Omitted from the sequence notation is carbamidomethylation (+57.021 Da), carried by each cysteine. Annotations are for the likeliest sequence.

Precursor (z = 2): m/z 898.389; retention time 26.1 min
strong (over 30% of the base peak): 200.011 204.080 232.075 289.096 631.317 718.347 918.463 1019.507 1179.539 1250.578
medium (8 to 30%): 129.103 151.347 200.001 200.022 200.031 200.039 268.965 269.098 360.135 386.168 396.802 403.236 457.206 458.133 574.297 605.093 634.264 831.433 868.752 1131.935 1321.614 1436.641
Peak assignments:
403.236,y3
574.297,y5
631.317,y6
718.347,y7
831.433,y8
918.463,y9
1019.507,y10
1179.539,y11
1250.578,y12
1321.614,y13
1436.641,y14
232.075,b2
289.096,b3
360.135,b4
129.103,y1-H2O
204.080,a2
Match: CAGADAACTSLSGGNQQK
P(correct): 0.99
Modifications: only the fixed ones; Theoretical neutral mass: 1794.7625 Da; Bond coverage: 13 of 17; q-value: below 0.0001; Residues the ladder does not order: C1-A2, G14-N15, Q16-K18

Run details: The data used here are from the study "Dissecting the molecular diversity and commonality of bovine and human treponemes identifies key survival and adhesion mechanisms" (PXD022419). Conditions of this sample: organism: Treponema phagedenis; material: cell pellet. Proteins were digested with trypsin. Mass spectrometer: Q Exactive.